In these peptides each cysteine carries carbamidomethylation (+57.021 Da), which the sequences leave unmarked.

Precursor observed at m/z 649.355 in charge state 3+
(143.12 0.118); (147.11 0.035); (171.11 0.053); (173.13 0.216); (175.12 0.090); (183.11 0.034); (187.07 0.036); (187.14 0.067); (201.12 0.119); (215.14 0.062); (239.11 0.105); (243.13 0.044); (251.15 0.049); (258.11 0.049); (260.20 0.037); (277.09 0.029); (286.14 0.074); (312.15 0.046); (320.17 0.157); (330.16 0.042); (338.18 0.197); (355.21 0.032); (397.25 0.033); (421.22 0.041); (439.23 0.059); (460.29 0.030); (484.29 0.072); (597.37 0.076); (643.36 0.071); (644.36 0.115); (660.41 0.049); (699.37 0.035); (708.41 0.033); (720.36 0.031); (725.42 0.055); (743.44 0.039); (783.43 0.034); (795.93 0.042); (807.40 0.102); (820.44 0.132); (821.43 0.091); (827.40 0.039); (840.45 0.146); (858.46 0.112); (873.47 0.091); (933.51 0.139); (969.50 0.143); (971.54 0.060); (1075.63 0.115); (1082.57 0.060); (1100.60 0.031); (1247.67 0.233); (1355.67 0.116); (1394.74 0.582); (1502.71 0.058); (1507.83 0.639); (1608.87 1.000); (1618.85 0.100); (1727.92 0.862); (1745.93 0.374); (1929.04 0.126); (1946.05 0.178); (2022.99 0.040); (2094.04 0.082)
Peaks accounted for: 1608.87 is y14+; 1727.92 is y15-H2O+; 1507.83 is y13+; 1394.74 is y12+; 1745.93 is y15+; 1247.67 is y11+; 173.13 is a2+; 338.18 is b3+; 1946.05 is p+; 320.17 is b3-H2O+; 933.51 is y8+; 820.44 is y7+; 201.12 is b2+; 143.12 is int VA-CO; 1075.63 is y9+; 239.11 is int HT; 873.47 is y15++; 821.43 is b15-NH3++; 175.12 is y1+; 643.36 is p-H2O+++; 187.14 is int TL-CO; 215.14 is int TL; 439.23 is b4+; 171.11 is int VA; 660.41 is y6+; 251.15 is int LH; 795.93 is y14-H2O++; 421.22 is b4-H2O+; 183.11 is b2-H2O+; 460.29 is y4+
Candidate peptides:
* SLHTLFGDK(me)LCTVATLR (prob. 85%)
* anything else (prob. 15%)
Formula: C86H144N24O25S
Monoisotopic mass: 1945.0455 Da
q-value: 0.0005
Protein's organism: Homo sapiens

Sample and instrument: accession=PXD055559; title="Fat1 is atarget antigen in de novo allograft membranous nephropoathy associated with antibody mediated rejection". Origin (species): Homo sapiens. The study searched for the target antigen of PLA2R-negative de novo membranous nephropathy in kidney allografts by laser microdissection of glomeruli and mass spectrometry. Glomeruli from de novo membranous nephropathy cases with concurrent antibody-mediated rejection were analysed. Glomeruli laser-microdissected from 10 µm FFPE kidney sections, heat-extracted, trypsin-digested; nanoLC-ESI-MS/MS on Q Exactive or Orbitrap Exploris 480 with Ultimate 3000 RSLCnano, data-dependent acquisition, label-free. Sample details: material: kidney allograft glomeruli (laser-microdissected, FFPE). The digestion used trypsin.